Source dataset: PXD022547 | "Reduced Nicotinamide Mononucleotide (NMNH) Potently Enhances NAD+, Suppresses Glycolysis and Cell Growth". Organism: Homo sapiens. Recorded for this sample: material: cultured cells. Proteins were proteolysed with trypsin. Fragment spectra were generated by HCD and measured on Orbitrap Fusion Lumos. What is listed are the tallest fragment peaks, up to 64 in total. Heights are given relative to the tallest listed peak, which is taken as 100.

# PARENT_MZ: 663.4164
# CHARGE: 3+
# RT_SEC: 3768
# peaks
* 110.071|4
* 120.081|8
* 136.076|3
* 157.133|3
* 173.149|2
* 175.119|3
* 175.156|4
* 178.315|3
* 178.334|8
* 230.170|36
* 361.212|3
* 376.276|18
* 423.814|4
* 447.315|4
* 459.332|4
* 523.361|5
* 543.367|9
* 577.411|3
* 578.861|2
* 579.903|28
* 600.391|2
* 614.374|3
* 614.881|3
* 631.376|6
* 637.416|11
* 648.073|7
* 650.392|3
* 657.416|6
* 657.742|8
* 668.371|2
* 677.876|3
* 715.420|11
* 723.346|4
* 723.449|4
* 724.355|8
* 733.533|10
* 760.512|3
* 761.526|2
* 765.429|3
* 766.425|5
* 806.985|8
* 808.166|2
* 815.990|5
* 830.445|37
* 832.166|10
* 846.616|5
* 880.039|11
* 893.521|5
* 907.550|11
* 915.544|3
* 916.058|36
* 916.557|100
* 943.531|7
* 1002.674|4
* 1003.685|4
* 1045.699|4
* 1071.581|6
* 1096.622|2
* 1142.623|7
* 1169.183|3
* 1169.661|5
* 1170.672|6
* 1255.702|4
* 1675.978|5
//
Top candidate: (+229.16)-LK(+72.02)GDDLQAIK(+229.16)K(+229.16)
Chance of being right: 75%
Measured neutral mass: 1987.227 Da
Assigned peaks: 376.276 = y1, 733.533 = y2, 846.616 = y3, 423.814 = y3++, 459.332 = y4++, 1045.699 = y5, 523.361 = y5++, 579.903 = y6++, 637.416 = y7++, 723.449 = y9++, 543.367 = b2, 600.391 = b3, 715.420 = b4, 830.445 = b5, 943.531 = b6, 1071.581 = b7, 1142.623 = b8, 1255.702 = b9, 806.985 = b10++, 657.416 = precursor-H2O+++, 657.742 = precursor-NH3+++, 230.170 = tag ion